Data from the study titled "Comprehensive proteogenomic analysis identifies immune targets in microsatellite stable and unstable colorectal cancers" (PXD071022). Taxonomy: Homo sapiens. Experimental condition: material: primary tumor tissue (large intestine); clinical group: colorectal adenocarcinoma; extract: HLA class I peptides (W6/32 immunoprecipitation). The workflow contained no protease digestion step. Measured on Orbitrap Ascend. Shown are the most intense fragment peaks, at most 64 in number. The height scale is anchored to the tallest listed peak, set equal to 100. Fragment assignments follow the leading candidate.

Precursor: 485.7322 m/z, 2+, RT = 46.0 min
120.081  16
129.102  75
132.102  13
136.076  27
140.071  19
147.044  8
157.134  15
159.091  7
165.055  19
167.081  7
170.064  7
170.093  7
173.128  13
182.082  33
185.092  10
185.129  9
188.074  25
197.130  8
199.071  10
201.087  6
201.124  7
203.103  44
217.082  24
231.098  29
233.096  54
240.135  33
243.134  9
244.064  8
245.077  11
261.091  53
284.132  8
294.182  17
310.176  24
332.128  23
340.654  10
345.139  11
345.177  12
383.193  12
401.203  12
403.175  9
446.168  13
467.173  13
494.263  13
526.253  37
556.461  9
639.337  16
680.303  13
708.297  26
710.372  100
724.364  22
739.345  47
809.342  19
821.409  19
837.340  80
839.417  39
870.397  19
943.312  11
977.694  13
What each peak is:
  136.076 imm. Y
  182.082 y1+
  233.096 a2+
  261.091 b2+
  310.176 y2+
  332.128 b3+
  345.177 internal SEK
  401.203 internal EAIS
  526.253 y4+
  639.337 y5+
  710.372 y6+
  821.409 y7-H2O+
  839.417 y7+
Leading candidate: MEAISEKY - 99%
Modifications: none
Molecular formula: C42H67N9O15S
Monoisotopic mass: 969.4477 Da
Precursor mass error: +2.2 ppm
Intensity explained: 36%
Bonds covered: 6 of 7
From protein: Grainyhead-like protein 2 homolog (GRHL2, Q6ISB3)
Location: 564-571
Measured neutral mass: 969.450 Da
Order not fixed by the main ion series: S5-E6